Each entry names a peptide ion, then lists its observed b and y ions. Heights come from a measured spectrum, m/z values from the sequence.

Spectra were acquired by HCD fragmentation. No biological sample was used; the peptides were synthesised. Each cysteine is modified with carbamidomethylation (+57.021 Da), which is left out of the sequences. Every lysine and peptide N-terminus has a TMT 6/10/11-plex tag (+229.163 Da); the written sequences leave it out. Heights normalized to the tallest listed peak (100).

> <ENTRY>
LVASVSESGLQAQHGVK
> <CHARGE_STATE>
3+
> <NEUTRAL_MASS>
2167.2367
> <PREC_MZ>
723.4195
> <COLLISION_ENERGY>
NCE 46
m=335.216 i=10 = y4(2+)
m=343.254 i=71 = b1
m=376.276 i=100 = y1
m=442.323 i=45 = b2
m=475.344 i=25 = y2
m=513.360 i=51 = b3
m=532.366 i=88 = y3
m=600.392 i=70 = b4
m=669.424 i=27 = y4
m=699.460 i=34 = b5
m=786.492 i=21 = b6
m=797.483 i=4 = y5
m=847.457 i=6 = b15(2+)
m=915.535 i=15 = b7
m=1002.567 i=11 = b8
m=1059.588 i=18 = b9
m=1172.672 i=4 = b10

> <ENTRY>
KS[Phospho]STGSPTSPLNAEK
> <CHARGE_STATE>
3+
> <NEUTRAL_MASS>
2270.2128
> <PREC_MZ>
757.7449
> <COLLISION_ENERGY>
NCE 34
m=294.218 i=8 = b1(2+)
m=376.276 i=100 = y1
m=377.717 i=13 = b2(2+)
m=421.233 i=4 = b3(2+)
m=450.771 i=27 = y6(2+)
m=494.287 i=9 = y7(2+)
m=500.267 i=6 = b5(2+)
m=505.318 i=41 = y2
m=543.783 i=11 = b6(2+)
m=576.355 i=50 = y3
m=587.428 i=11 = b1
m=592.310 i=3 = b7(2+)
m=593.337 i=9 = y9(2+)
m=636.854 i=4 = y10(2+)
m=686.350 i=4 = b9(2+)
m=690.398 i=73 = y4
m=791.418 i=5 = b11(2+)
m=803.482 i=22 = y5
m=848.440 i=4 = b12(2+)
m=900.535 i=72 = y6
m=987.567 i=18 = y7
m=1088.615 i=9 = y8
m=1185.668 i=17 = y9

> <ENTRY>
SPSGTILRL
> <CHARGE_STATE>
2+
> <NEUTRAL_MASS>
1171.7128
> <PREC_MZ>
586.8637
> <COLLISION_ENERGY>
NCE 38
m=132.102 i=3 = y1
m=288.203 i=9 = y2
m=317.202 i=100 = b1
m=401.287 i=7 = y3
m=428.766 i=3 = y8(2+)
m=501.287 i=6 = b3
m=514.371 i=3 = y4
m=521.316 i=49 = b8(2+)
m=558.308 i=14 = b4
m=659.356 i=81 = b5
m=672.440 i=6 = y6
m=759.472 i=10 = y7
m=772.440 i=61 = b6
m=856.525 i=82 = y8
m=885.524 i=22 = b7

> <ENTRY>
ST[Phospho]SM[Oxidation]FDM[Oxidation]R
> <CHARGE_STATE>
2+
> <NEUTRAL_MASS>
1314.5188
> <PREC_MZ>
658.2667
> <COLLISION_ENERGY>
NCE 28
m=175.119 i=8 = y1
m=317.202 i=4 = b1
m=322.154 i=100 = y2
m=437.181 i=3 = y3
m=498.216 i=31 = b2
m=584.250 i=5 = y4
m=585.248 i=9 = b3
m=731.285 i=2 = y5
m=732.284 i=4 = b4
m=818.317 i=24 = y6
m=879.352 i=3 = b5
m=994.379 i=36 = b6
m=1141.414 i=2 = b7

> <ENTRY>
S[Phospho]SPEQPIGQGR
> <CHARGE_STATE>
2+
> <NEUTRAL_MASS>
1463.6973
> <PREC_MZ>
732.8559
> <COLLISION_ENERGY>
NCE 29
m=175.119 i=68 = y1
m=232.140 i=21 = y2
m=397.169 i=100 = b1
m=417.220 i=39 = y4
m=484.201 i=38 = b2
m=627.357 i=96 = y6
m=710.296 i=32 = b4
m=755.416 i=50 = y7
m=838.355 i=66 = b5
m=981.511 i=99 = y9
m=1048.491 i=16 = b7
m=1068.543 i=67 = y10
m=1233.571 i=10 = b9
m=1290.593 i=12 = b10

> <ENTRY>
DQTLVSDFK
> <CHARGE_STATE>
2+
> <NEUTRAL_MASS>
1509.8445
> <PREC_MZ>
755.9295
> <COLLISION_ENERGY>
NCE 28
m=345.197 i=29 = b1
m=376.276 i=17 = y1
m=473.256 i=12 = b2
m=523.344 i=100 = y2
m=574.303 i=15 = b3
m=638.371 i=12 = y3
m=687.387 i=26 = b4
m=725.403 i=34 = y4
m=786.456 i=30 = b5
m=824.472 i=22 = y5
m=873.488 i=8 = b6
m=937.556 i=11 = y6
m=988.515 i=70 = b7
m=1038.603 i=8 = y7
m=1135.583 i=9 = b8
m=1166.662 i=12 = y8

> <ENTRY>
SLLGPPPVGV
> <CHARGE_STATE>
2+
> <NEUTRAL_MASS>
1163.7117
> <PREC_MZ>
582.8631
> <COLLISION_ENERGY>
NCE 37
m=118.086 i=1 = y1
m=175.108 i=3 = y2
m=317.202 i=5 = b1
m=371.229 i=3 = y4
m=430.286 i=10 = b2
m=468.282 i=9 = y5
m=543.370 i=7 = b3
m=565.334 i=2 = y6
m=600.392 i=100 = b4
m=697.445 i=4 = b5

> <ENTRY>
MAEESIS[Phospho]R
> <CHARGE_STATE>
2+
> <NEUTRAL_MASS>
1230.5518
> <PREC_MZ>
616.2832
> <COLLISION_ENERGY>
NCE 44
m=175.119 i=100 = y1
m=361.211 i=46 = b1
m=432.248 i=39 = b2
m=561.290 i=66 = b3
m=690.333 i=57 = b4
m=777.365 i=31 = b5
m=890.449 i=4 = b6